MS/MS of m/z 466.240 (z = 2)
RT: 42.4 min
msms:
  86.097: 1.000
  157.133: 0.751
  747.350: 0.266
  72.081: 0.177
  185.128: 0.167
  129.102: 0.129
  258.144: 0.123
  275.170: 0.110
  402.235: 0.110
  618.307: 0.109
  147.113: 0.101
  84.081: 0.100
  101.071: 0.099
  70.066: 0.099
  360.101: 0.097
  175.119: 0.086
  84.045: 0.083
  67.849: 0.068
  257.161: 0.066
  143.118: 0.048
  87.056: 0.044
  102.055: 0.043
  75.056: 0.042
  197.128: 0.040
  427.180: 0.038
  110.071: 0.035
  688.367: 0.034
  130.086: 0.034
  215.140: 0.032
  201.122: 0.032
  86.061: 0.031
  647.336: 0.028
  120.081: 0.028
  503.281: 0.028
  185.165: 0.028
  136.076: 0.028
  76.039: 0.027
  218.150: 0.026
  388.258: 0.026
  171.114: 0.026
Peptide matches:
- ALEDDIQK | confident, 99%
Modifications: none | Molecular formula: C39H66N10O16 | Theoretical neutral mass: 930.4658 Da | Intensity explained: 75% | Bond coverage: 6 of 7 | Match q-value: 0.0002 | Observed mass: 930.465 Da | Residues the ladder does not order: A1-L2
Peaks accounted for:
147.113: y1
275.170: y2
388.258: y3
503.281: y4
618.307: y5
747.350: y6
185.128: b2
129.102: y1-H2O
130.086: y1-NH3
257.161: y2-H2O
258.144: y2-NH3
157.133: a2
360.101: internal EDD
84.045: imm E-H2O
84.081: imm K-NH3
86.097: imm L/I
101.071: imm Q
102.055: imm E

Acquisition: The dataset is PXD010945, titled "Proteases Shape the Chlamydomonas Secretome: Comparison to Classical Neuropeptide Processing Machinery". The sample was taken from Chlamydomonas reinhardtii. Sample conditions: material: soluble secretome of mating gametes; extract: SDS-PAGE gel slice, tryptic digest. The sample was digested using trypsin. Measured on Orbitrap Fusion.